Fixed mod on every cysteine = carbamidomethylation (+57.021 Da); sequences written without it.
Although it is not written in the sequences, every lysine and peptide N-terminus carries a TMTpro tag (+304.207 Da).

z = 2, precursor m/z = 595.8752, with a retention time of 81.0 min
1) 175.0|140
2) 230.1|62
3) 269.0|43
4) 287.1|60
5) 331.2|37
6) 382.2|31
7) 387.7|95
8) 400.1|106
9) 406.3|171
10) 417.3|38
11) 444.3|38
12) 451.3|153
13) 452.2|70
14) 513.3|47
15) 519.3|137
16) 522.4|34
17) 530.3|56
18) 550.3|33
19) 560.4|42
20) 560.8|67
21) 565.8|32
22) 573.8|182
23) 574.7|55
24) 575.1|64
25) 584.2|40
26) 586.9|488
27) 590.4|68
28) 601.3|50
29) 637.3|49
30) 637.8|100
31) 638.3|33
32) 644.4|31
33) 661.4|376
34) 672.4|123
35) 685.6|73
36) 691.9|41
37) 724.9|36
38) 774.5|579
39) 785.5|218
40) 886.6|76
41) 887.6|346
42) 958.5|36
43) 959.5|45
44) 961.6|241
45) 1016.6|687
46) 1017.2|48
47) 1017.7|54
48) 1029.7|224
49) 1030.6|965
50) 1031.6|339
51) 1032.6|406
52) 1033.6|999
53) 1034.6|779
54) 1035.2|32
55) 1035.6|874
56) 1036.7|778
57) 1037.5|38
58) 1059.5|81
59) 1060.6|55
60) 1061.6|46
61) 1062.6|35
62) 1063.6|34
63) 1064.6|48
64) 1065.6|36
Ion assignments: 175.0 y1, 287.1 y2-NH3, 406.3 b1, 417.3 y3, 513.3 y4-NH3, 519.3 b2, 530.3 y4, 586.9 p-H2O^2+, 590.4 b3, 661.4 b4, 672.4 y6, 774.5 b5, 785.5 y7, 887.6 b6, 1016.6 b7
Peptide: TIAALLER (99%)
Modified residues: only the fixed ones; Chemical formula: C47[13C]7H96N12[15N]2O15; Theoretical neutral mass: 1189.7355 Da; Intensity explained: 31%; Bond coverage: 7 of 7; Observed mass: 1189.736 Da; Residues whose order the peaks leave open: none

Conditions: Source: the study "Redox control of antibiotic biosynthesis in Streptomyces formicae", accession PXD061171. The sample was obtained from Streptomyces formicae. Digest: trypsin. How were the spectra acquired? On Orbitrap Eclipse, using CID. Fragments were measured at unit resolution, so match them within 0.5 m/z.